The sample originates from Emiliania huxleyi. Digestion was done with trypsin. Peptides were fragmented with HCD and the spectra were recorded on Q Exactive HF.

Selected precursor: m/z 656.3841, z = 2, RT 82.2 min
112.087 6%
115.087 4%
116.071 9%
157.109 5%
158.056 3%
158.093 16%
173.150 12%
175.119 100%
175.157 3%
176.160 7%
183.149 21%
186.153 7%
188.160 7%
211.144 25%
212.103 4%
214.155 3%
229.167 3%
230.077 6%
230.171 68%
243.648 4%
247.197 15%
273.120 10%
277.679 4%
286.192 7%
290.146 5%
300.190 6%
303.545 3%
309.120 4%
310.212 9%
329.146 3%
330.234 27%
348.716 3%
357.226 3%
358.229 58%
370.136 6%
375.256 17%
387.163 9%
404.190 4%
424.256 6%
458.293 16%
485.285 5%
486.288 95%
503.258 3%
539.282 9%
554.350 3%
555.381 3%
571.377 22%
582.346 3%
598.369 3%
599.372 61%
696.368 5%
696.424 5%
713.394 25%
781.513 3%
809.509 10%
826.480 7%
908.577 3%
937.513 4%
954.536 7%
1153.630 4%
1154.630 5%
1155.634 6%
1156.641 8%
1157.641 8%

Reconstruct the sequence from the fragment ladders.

For the precursor at m/z 656.3841 in charge state 2+, the neutral mass is 1310.754 Da.

The y series is read from the C-terminus and starts from water plus a proton (19.018):
y1 175.119: +156.101 = R
y2 290.146: +115.027 = D
y3 404.190: +114.044 = N
y4 503.258: +99.068 = V
y6 713.394: +210.136 = a gap consistent with L/I + P
y7 826.480: +113.086 = L/I
y8 954.536: +128.056 = Q
The whole peptide (MH+) lies 357.22 above the last y ion, matching Q with the terminal +229.16

b ladder from the N-terminus, baseline proton = 1.007:
b1 358.229: +357.222 = Q with the terminal +229.16
b2 486.288: +128.059 = Q
b3 599.372: +113.084 = L/I
b4 696.424: +97.052 = P
b5 809.509: +113.085 = L/I
b6 908.577: +99.068 = V
The last b ion falls 385.17 short of MH+ minus water, which corresponds to an unresolved gap

The matching peptide is (tmt)-QQIPLVNDR; 1310.751 Da is its calculated mass. The steps do not tell L from I, so the letters chosen there are not shown by the ladders.

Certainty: confident, 99%
Identified fragments:
175.12  y1
486.29  b2
230.17  cleaved tag
599.37  b3
358.23  b1
330.23  a1
211.14  int. IP
713.39  y6
571.38  a3
183.15  int. IP-CO
458.29  a2
158.09  y1-NH3
809.51  b5
273.12  y2-NH3
387.16  y3-NH3
310.21  int. PLV
539.28  int. PLVND
826.48  y7
954.54  y8
112.09  imm R-NH3
424.26  int. PLVN
230.08  int. ND
696.42  b4
157.11  y1-H2O
696.37  y6-NH3
290.15  y2
404.19  y3
937.51  y8-NH3
908.58  b6
503.26  y4
781.51  a5
329.15  int. VND
582.35  b3-NH3